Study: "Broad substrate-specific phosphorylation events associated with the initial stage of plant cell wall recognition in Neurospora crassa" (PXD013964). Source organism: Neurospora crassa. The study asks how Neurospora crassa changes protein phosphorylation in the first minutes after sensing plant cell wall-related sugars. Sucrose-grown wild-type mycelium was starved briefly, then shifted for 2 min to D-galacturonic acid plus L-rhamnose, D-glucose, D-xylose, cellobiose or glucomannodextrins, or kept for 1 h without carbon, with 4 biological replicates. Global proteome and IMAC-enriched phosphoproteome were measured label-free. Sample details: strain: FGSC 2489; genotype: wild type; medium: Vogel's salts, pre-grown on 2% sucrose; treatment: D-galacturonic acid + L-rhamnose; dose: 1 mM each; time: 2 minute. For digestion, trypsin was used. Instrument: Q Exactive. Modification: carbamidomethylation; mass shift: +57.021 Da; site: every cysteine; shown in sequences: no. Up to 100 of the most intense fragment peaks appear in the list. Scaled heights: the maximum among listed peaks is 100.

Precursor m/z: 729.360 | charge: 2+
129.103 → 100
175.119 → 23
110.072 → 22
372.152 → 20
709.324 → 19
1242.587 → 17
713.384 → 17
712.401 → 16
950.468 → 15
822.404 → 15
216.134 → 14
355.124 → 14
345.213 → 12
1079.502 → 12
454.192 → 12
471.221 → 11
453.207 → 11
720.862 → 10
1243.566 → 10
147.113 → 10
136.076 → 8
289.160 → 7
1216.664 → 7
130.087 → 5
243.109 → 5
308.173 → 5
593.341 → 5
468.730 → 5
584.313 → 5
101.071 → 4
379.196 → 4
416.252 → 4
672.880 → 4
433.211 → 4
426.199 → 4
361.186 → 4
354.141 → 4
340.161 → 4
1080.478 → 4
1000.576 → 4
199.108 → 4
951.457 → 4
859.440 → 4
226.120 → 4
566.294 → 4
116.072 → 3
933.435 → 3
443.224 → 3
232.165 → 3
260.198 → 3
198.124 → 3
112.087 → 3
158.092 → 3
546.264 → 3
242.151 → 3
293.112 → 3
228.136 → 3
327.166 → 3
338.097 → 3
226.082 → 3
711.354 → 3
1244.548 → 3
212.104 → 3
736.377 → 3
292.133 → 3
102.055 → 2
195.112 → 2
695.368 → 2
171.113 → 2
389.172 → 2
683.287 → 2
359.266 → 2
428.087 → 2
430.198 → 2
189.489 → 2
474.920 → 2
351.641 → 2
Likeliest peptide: SKYEQIYQENR
Match confidence: 90%
Lower-ranked matches: n/a
Chemical formula: C63H96N18O22
Calculated monoisotopic mass: 1456.6947 Da
Explained intensity: 33%
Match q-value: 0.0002
Protein match: Actin cytoskeleton-regulatory complex protein end-3 (end-3, Q7S9V9)
Position in protein: 140-150
Species: Neurospora crassa
Peak assignments: imm(Q) (101.071), imm(E) (102.055), imm(R-NH3) (112.087), imm(Y) (136.076), y1-NH3+ (158.092), y1+ (175.119), b2-H2O+ (198.124), b2-NH3+ (199.108), b2+ (216.134), y2+ (289.160), int QEN-H2O (354.141), b3-H2O+ (361.186), int QEN (372.152), b3+ (379.196), y4+ (546.264), y5+ (709.324), y6+ (822.404), y7-NH3+ (933.435), y7+ (950.468), y8+ (1079.502), y9+ (1242.587)